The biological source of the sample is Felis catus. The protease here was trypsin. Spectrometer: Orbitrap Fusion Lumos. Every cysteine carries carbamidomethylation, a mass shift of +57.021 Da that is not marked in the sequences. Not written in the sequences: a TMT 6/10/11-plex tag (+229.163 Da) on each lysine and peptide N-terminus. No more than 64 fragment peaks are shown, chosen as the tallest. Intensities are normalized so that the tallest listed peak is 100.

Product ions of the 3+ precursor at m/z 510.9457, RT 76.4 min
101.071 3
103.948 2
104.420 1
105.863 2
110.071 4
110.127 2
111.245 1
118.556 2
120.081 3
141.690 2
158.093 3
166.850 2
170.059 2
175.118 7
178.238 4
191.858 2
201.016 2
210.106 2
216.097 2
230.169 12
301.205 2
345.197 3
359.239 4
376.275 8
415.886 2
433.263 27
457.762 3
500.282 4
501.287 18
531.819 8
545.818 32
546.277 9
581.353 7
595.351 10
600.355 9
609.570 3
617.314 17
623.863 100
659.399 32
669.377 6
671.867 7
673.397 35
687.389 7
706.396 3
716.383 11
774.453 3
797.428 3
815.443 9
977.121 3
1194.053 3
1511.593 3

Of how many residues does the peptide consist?
It contains 12 residues.

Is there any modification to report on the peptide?
Modifications to report: none.

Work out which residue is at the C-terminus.
Arginine (R).

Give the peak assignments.
| m/z | ion |
|---|---|
| 175.118 | y1+ +R |
| 546.277 | y4+ +WQG |
| 617.314 | y5+ +A |
| 716.383 | y6+ +V |
| 501.287 | b3+ +GVD |
| 600.355 | b4+ +V |
| 687.389 | b5+ +S |
| 815.443 | b6+ +Q |
| 158.093 | y1-NH3+ |
| 669.377 | b5-H2O+ |
| 797.428 | b6-H2O+ |
| 101.071 | Imm-Q |
| 230.169 | tag ion |

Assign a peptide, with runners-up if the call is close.
GVDVSQVAWQGR
Certainty: 99%
Other contenders: nothing close

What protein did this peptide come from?
Carbohydrate kinase PfkB domain-containing protein (KHK, A0ABI7XFM4), residues 125 to 136.

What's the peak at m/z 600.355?
m/z 600.355 is identified as b4+, representing the first 4 residues (GVDV), charge 1+.